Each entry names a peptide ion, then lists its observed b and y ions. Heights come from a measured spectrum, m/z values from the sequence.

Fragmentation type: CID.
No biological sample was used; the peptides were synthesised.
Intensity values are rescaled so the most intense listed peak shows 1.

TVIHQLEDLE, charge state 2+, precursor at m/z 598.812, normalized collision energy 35
201.123 Th / 0.153 "b2"
261.145 Th / 0.246 "y2"
290.166 Th / 0.001 "b5++"
314.207 Th / 0.027 "b3"
346.708 Th / 0.002 "b6++"
376.171 Th / 0.199 "y3"
411.229 Th / 0.028 "b7++"
442.211 Th / 0.012 "y7++"
451.266 Th / 0.086 "b4"
468.743 Th / 0.482 "b8++"
498.753 Th / 0.052 "y8++"
505.214 Th / 0.183 "y4"
525.285 Th / 1.000 "b9++"
548.288 Th / 0.016 "y9++"
579.325 Th / 0.087 "b5"
618.298 Th / 0.023 "y5"
692.409 Th / 0.383 "b6"
746.357 Th / 0.029 "y6"
821.452 Th / 0.708 "b7"
883.416 Th / 0.085 "y7"
936.479 Th / 0.960 "b8"
996.500 Th / 0.169 "y8"
1049.563 Th / 0.846 "b9"
1095.568 Th / 0.002 "y9"

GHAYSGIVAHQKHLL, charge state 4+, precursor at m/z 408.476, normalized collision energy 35
132.102 Th / 0.007 "y1"
133.566 Th / 0.001 "b3++"
195.088 Th / 0.006 "b2"
213.471 Th / 0.005 "y5+++"
215.098 Th / 0.002 "b4++"
255.674 Th / 0.014 "y4++"
258.614 Th / 0.019 "b5++"
266.125 Th / 0.008 "b3"
282.836 Th / 0.004 "y7+++"
287.124 Th / 0.025 "b6++"
315.859 Th / 0.272 "y8+++"
319.703 Th / 0.011 "y5++"
343.666 Th / 0.106 "b7++"
353.554 Th / 0.131 "y9+++"
372.561 Th / 0.112 "y10+++"
374.521 Th / 0.001 "b11+++"
382.245 Th / 0.009 "y3"
388.232 Th / 0.032 "y6++"
393.201 Th / 0.045 "b8++"
401.572 Th / 0.014 "y11+++"
417.219 Th / 0.006 "b12+++"
423.751 Th / 0.256 "y7++"
429.188 Th / 0.023 "b4"
455.926 Th / 0.008 "y12+++"
462.906 Th / 0.021 "b13+++"
473.285 Th / 1.000 "y8++"
479.605 Th / 0.024 "y13+++"
497.249 Th / 0.015 "b10++"
500.600 Th / 0.044 "b14+++"
510.340 Th / 0.002 "y4"
516.220 Th / 0.030 "b5"
525.291 Th / 0.001 "y14+++"
529.827 Th / 0.110 "y9++"
558.338 Th / 0.102 "y10++"
561.278 Th / 0.002 "b11++"
573.242 Th / 0.303 "b6"
601.854 Th / 0.022 "y11++"
625.325 Th / 0.001 "b12++"
638.398 Th / 0.004 "y5"
683.385 Th / 0.003 "y12++"
686.326 Th / 0.083 "b7"
693.855 Th / 0.001 "b13++"
775.457 Th / 0.001 "y6"
785.394 Th / 0.001 "b8"
846.494 Th / 0.001 "y7"
856.431 Th / 0.001 "b9"
945.563 Th / 0.001 "y8"
993.490 Th / 0.001 "b10"

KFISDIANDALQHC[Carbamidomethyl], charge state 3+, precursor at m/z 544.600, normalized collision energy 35
179.048 Th / 0.227 "y1"
195.131 Th / 0.009 "b3++"
222.587 Th / 0.017 "y3++"
276.171 Th / 0.102 "b2"
279.129 Th / 0.121 "y4++"
296.160 Th / 0.007 "b5++"
314.647 Th / 0.081 "y5++"
316.107 Th / 0.369 "y2"
352.703 Th / 0.024 "b6++"
372.161 Th / 0.142 "y6++"
388.221 Th / 0.227 "b7++"
389.255 Th / 0.354 "b3"
429.182 Th / 0.499 "y7++"
444.166 Th / 0.930 "y3"
445.243 Th / 0.327 "b8++"
464.701 Th / 0.181 "y8++"
476.287 Th / 0.123 "b4"
502.756 Th / 0.606 "b9++"
521.243 Th / 0.107 "y9++"
538.275 Th / 0.023 "b10++"
557.250 Th / 1.000 "y4"
578.756 Th / 0.051 "y10++"
591.314 Th / 0.126 "b5"
594.817 Th / 0.702 "b11++"
622.272 Th / 0.287 "y11++"
628.287 Th / 0.513 "y5"
658.846 Th / 0.466 "b12++"
678.814 Th / 0.067 "y12++"
704.398 Th / 0.478 "b6"
727.375 Th / 0.585 "b13++"
743.314 Th / 0.266 "y6"
752.348 Th / 0.096 "y13++"
775.435 Th / 0.386 "b7"
857.357 Th / 0.199 "y7"
889.478 Th / 0.080 "b8"
928.394 Th / 0.042 "y8"
1004.505 Th / 0.100 "b9"
1041.478 Th / 0.008 "y9"
1075.542 Th / 0.159 "b10"
1188.626 Th / 0.019 "b11"
1316.684 Th / 0.001 "b12"

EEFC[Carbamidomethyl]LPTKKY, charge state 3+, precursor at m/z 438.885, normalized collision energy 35
182.081 Th / 0.596 "y1"
259.092 Th / 0.034 "b2"
270.163 Th / 0.033 "y4++"
310.176 Th / 0.582 "y2"
318.689 Th / 0.124 "y5++"
375.231 Th / 0.704 "y6++"
406.161 Th / 0.102 "b3"
438.271 Th / 0.005 "y3"
455.247 Th / 0.847 "y7++"
503.239 Th / 0.055 "b8++"
528.781 Th / 1.000 "y8++"
539.319 Th / 0.024 "y4"
567.287 Th / 0.199 "b9++"
593.302 Th / 0.025 "y9++"
636.372 Th / 0.055 "y5"
679.276 Th / 0.020 "b5"
749.456 Th / 0.014 "y6"
776.328 Th / 0.008 "b6"
877.376 Th / 0.005 "b7"
1005.471 Th / 0.006 "b8"

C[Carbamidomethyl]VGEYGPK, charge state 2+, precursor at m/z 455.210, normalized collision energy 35
147.113 Th / 0.019 "y1"
244.166 Th / 0.017 "y2"
260.106 Th / 0.204 "b2"
297.150 Th / 0.001 "y5++"
301.187 Th / 0.046 "y3"
317.128 Th / 0.021 "b3"
325.661 Th / 0.010 "y6++"
375.195 Th / 0.004 "y7++"
446.170 Th / 0.824 "b4"
464.250 Th / 0.083 "y4"
593.293 Th / 0.031 "y5"
609.234 Th / 0.005 "b5"
650.314 Th / 1.000 "y6"
666.255 Th / 0.008 "b6"
749.383 Th / 0.023 "y7"
763.308 Th / 0.025 "b7"

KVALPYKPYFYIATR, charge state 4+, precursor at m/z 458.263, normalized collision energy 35
150.108 Th / 0.001 "b3++"
174.106 Th / 0.011 "y3++"
175.119 Th / 0.034 "y1"
228.171 Th / 0.005 "b2"
230.648 Th / 0.082 "y4++"
255.176 Th / 0.001 "b5++"
267.506 Th / 0.001 "b7+++"
276.167 Th / 0.077 "y2"
299.208 Th / 0.008 "b3"
312.179 Th / 0.055 "y5++"
336.708 Th / 0.002 "b6++"
347.204 Th / 0.554 "y3"
354.211 Th / 0.002 "b9+++"
385.713 Th / 0.007 "y6++"
400.755 Th / 0.004 "b7++"
403.234 Th / 0.023 "b10+++"
412.292 Th / 0.122 "b4"
441.236 Th / 0.029 "y10+++"
449.281 Th / 0.033 "b8++"
460.288 Th / 0.001 "y4"
467.245 Th / 0.002 "y7++"
473.587 Th / 0.009 "y11+++"
495.283 Th / 0.272 "b12+++"
509.345 Th / 0.005 "b5"
511.282 Th / 0.003 "y12+++"
518.962 Th / 0.121 "b13+++"
530.813 Th / 0.125 "b9++"
552.645 Th / 0.015 "b14+++"
567.984 Th / 0.003 "y14+++"
579.819 Th / 0.003 "y9++"
604.347 Th / 0.796 "b10++"
623.351 Th / 0.059 "y5"
661.351 Th / 0.003 "y10++"
672.408 Th / 0.008 "b6"
685.879 Th / 1.000 "b11++"
709.877 Th / 0.002 "y11++"
742.421 Th / 0.072 "b12++"
766.419 Th / 0.001 "y12++"
770.420 Th / 0.001 "y6"
777.940 Th / 0.001 "b13++"
800.503 Th / 0.001 "b7"
828.463 Th / 0.001 "b14++"
851.472 Th / 0.001 "y14++"
933.483 Th / 0.001 "y7"
1060.619 Th / 0.001 "b9"

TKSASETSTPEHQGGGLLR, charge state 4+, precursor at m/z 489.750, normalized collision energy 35
159.095 Th / 0.001 "b3++"
175.119 Th / 0.002 "y1"
201.147 Th / 0.001 "y3++"
229.658 Th / 0.001 "y4++"
230.150 Th / 0.005 "b2"
238.129 Th / 0.001 "b5++"
258.169 Th / 0.001 "y5++"
286.679 Th / 0.001 "y6++"
288.203 Th / 0.003 "y2"
302.650 Th / 0.008 "b6++"
317.182 Th / 0.003 "b3"
322.842 Th / 0.001 "y9+++"
350.709 Th / 0.002 "y7++"
353.174 Th / 0.020 "b7++"
355.193 Th / 0.046 "y10+++"
388.219 Th / 0.019 "b4"
388.876 Th / 0.023 "y11+++"
396.690 Th / 0.018 "b8++"
401.287 Th / 0.002 "y3"
417.886 Th / 0.014 "y12+++"
419.238 Th / 0.005 "y8++"
419.530 Th / 0.005 "b12+++"
447.214 Th / 0.058 "b9++"
451.569 Th / 0.021 "y13+++"
458.309 Th / 0.008 "y4"
462.216 Th / 0.007 "b13+++"
475.251 Th / 0.013 "b5"
481.223 Th / 1.000 "b14+++"
483.759 Th / 0.029 "y9++"
500.230 Th / 0.001 "b15+++"
515.330 Th / 0.003 "y5"
519.238 Th / 0.002 "b16+++"
523.594 Th / 0.008 "y15+++"
532.286 Th / 0.277 "y10++"
547.273 Th / 0.002 "y16+++"
556.932 Th / 0.007 "b17+++"
560.262 Th / 0.006 "b11++"
572.352 Th / 0.005 "y6"
576.283 Th / 0.011 "y17+++"
582.810 Th / 0.039 "y11++"
604.294 Th / 0.013 "b6"
618.982 Th / 0.005 "y18+++"
626.326 Th / 0.052 "y12++"
676.849 Th / 0.020 "y13++"
700.410 Th / 0.001 "y7"
705.341 Th / 0.009 "b7"
741.371 Th / 0.001 "y14++"
749.842 Th / 0.001 "b15++"
778.353 Th / 0.002 "b16++"
784.887 Th / 0.001 "y15++"
792.373 Th / 0.006 "b8"
820.405 Th / 0.001 "y16++"
837.469 Th / 0.001 "y8"
891.437 Th / 0.001 "b18++"
893.421 Th / 0.005 "b9"

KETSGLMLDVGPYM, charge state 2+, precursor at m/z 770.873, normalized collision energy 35
258.145 Th / 0.006 "b2"
313.122 Th / 0.076 "y2"
359.193 Th / 0.023 "b3"
374.189 Th / 0.003 "b7++"
410.174 Th / 0.219 "y3"
446.225 Th / 0.028 "b4"
467.196 Th / 0.511 "y4"
488.244 Th / 0.012 "b9++"
503.246 Th / 0.020 "b5"
566.264 Th / 0.211 "y5"
566.289 Th / 0.211 "b11++"
614.816 Th / 0.046 "b12++"
616.330 Th / 0.370 "b6"
681.291 Th / 0.454 "y6"
696.347 Th / 0.306 "b13++"
747.371 Th / 0.374 "b7"
794.375 Th / 0.273 "y7"
860.455 Th / 0.569 "b8"
925.416 Th / 0.357 "y8"
975.482 Th / 0.306 "b9"
1038.500 Th / 0.035 "y9"
1074.550 Th / 1.000 "b10"
1095.521 Th / 0.039 "y10"
1131.571 Th / 0.362 "b11"
1182.553 Th / 0.048 "y11"
1228.624 Th / 0.007 "b12"
1283.601 Th / 0.040 "y12"
1391.688 Th / 0.024 "b13"
1412.644 Th / 0.002 "y13"

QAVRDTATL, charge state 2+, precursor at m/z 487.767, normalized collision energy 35
200.103 Th / 0.087 "b2"
228.140 Th / 0.021 "b4++"
233.150 Th / 1.000 "y2"
299.171 Th / 0.079 "b3"
304.187 Th / 0.085 "y3"
336.177 Th / 0.013 "b6++"
371.696 Th / 0.135 "b7++"
388.219 Th / 0.051 "y7++"
405.234 Th / 0.186 "y4"
422.220 Th / 0.815 "b8++"
520.261 Th / 0.027 "y5"
570.299 Th / 0.071 "b5"
671.347 Th / 0.108 "b6"
676.362 Th / 0.160 "y6"
742.384 Th / 0.657 "b7"
775.431 Th / 0.202 "y7"
843.432 Th / 0.133 "b8"
846.468 Th / 0.032 "y8"